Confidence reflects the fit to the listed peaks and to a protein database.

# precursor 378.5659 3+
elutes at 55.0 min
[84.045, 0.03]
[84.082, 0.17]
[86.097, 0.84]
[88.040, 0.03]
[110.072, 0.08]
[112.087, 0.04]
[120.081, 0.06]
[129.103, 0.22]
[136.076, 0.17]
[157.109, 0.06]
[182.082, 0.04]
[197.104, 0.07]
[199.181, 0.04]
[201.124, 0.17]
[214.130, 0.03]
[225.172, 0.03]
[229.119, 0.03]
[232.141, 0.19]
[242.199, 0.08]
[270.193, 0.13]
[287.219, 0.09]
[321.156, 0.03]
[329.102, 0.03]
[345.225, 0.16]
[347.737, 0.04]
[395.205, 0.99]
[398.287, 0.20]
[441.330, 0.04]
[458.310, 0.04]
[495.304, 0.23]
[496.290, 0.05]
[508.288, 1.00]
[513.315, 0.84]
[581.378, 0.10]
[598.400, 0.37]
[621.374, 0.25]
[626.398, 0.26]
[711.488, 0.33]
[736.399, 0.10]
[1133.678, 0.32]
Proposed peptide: RLKDLLGRY
Est. probability: 99%
Modifications: none; Matched intensity: 80%; Bonds covered: 6 of 8; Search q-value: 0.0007; Organism: Homo sapiens; Measured neutral mass: 1132.676 Da; Order not fixed by the main ion series: R1-L2, G7-R8
Identified fragments:
- K-NH3 immonium, 84.082
- L/I immonium, 86.097
- D immonium, 88.040
- R-NH3 immonium, 112.087
- Y immonium, 136.076
- y1, 182.082
- internal-DL-CO, 201.124
- internal-GR, 214.130
- internal-DL, 229.119
- a2, 242.199
- b2, 270.193
- y2-NH3, 321.156
- y3, 395.205
- b3, 398.287
- b4-H2O, 495.304
- b4-NH3, 496.290
- y4, 508.288
- b4, 513.315
- a5, 598.400
- y5, 621.374
- b5, 626.398
- y6, 736.399
- prec, 1133.678

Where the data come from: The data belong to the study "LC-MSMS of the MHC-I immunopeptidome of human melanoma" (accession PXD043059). Source species: Homo sapiens. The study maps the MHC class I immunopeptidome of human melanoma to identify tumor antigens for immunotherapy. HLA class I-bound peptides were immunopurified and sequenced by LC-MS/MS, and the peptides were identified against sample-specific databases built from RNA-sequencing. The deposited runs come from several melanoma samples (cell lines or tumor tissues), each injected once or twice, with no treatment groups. Recorded for this sample: extract: MHC class I immunoprecipitated peptides. The workflow contained no protease digestion step. Measured on orbitrap.